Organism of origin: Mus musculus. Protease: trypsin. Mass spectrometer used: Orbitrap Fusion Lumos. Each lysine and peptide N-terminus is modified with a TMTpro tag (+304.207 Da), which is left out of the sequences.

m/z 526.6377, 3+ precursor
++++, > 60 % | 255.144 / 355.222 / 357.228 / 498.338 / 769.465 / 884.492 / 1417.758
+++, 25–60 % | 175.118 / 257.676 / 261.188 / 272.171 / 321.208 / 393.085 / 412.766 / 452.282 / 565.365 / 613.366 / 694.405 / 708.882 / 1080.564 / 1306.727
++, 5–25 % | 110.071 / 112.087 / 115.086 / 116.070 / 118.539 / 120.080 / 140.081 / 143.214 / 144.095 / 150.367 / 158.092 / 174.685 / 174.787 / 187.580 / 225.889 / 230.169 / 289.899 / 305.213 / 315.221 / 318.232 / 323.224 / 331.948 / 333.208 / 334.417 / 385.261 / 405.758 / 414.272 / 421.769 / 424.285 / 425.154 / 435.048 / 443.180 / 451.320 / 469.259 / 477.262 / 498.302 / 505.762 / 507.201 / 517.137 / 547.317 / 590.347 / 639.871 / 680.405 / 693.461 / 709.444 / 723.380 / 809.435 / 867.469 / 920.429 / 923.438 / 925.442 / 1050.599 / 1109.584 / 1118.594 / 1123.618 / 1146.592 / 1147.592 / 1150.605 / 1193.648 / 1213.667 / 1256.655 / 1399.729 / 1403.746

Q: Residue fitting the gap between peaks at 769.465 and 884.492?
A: The spacing of 115.027 matches aspartate (D), whose residue mass is 115.027.

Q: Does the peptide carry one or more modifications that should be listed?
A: No, none.

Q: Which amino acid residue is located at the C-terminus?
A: Arginine [R].

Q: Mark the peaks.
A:
y1 +R	175.118
y2 +P	272.171
y4 +LL	498.338
y5 +D	613.366
y6 +R	769.465
y7 +D	884.492
b1 +F	452.282
b2 +L	565.365
b3 +E	694.405
b4 +D	809.435
b6 +RD	1080.564
b7 +L	1193.648
b8 +L	1306.727
y1-NH3	158.092
y2-NH3	255.144
y7-NH3	867.469
y9-NH3	1109.584
a1	424.285
internal-RDLL	498.302
immonium R-NH3	112.087
immonium F	120.080
tag ion	305.213

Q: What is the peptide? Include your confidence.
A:
1. FLEDRDLLPR, probability 99%

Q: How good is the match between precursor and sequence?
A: Referenced to the computed m/z of 526.6372, the error is +0.9 ppm.